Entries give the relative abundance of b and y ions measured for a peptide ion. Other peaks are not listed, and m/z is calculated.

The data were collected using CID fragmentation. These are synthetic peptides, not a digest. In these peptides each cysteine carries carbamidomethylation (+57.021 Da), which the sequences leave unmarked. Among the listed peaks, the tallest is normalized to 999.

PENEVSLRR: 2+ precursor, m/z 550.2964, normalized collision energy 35
175.119, 160 "y1"
227.103, 90 "b2"
315.706, 80 "y5^2"
331.220, 30 "y2"
341.146, 70 "b3"
380.227, 10 "y6^2"
437.249, 999 "y7^2"
444.304, 30 "y3"
463.241, 20 "b8^2"
470.188, 150 "b4"
501.770, 70 "y8^2"
531.336, 100 "y4"
569.257, 30 "b5"
630.405, 130 "y5"
759.447, 20 "y6"
769.373, 10 "b7"
873.490, 30 "y7"
925.474, 240 "b8"

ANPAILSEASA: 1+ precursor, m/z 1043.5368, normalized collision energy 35
467.261, 40 "b5"
577.283, 50 "y6"
580.345, 150 "b6"
667.377, 70 "b7"
690.367, 20 "y7"
761.404, 40 "y8"
796.420, 450 "b8"
858.457, 210 "y9"
867.457, 999 "b9"
954.489, 949 "b10"

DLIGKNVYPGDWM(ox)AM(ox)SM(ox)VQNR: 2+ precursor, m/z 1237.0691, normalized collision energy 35
641.362, 43 "b6"
740.430, 174 "b7"
903.493, 391 "b8"
1057.568, 43 "b10"
1066.472, 130 "y18^2"
1115.464, 87 "y9"
1172.595, 999 "b11"
1179.556, 304 "y20^2"
1301.544, 434 "y10"
1570.645, 521 "y13"
1733.708, 174 "y14"
1946.819, 43 "y16"